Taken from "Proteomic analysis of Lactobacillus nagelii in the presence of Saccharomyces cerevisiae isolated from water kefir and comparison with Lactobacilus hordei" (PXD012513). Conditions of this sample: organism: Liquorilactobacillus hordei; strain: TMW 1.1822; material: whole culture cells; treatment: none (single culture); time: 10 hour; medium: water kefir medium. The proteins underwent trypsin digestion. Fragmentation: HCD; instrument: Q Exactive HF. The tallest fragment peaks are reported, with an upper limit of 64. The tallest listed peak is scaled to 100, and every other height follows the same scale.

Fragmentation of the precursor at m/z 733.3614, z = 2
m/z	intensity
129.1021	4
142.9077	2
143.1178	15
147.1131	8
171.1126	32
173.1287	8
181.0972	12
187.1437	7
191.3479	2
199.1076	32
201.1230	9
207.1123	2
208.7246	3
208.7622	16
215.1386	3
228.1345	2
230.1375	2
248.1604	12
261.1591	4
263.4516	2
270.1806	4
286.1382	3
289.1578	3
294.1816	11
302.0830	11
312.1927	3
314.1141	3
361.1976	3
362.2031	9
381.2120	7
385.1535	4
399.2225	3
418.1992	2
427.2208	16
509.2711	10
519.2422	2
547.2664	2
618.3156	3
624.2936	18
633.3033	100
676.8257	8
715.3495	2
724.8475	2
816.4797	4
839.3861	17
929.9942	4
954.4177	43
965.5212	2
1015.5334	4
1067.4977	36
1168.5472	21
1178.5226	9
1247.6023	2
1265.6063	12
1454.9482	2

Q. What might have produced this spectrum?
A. LSPTIDTNDFNTK - confident, 99%

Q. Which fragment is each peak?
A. 147.1131 y(1) | 248.1604 y(2) | 362.2031 y(3) | 509.2711 y(4) | 624.2936 y(5) | 839.3861 y(7) | 954.4177 y(8) | 1067.4977 y(9) | 1168.5472 y(10) | 1265.6063 y(11) | 633.3033 y(11)(2+) | 676.8257 y(12)(2+) | 201.1230 b(2) | 399.2225 b(4) | 129.1021 y(1)-H2O | 1247.6023 y(11)-H2O | 381.2120 b(4)-H2O | 173.1287 a(2) | 270.1806 a(3) | 724.8475 precursor-NH3(2+) | 171.1126 int. PT-CO | 181.0972 int. PT-H2O | 187.1437 int. TI-CO | 199.1076 int. PT | 215.1386 int. TI | 286.1382 int. SPT | 294.1816 int. PTI-H2O | 312.1927 int. PTI | 427.2208 int. PTID

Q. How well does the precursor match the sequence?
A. The mass error is -0.9 ppm, as the calculated m/z is 733.3621.

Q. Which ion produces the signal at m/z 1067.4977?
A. For m/z 1067.4977, the assignment is y(9): the last 9 residues (IDTNDFNTK), charge 1+.

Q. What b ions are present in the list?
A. b2 and b4.

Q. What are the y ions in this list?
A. y1, y2, y3, y4, y5, y7, y8, y9, y10, y11 and y12.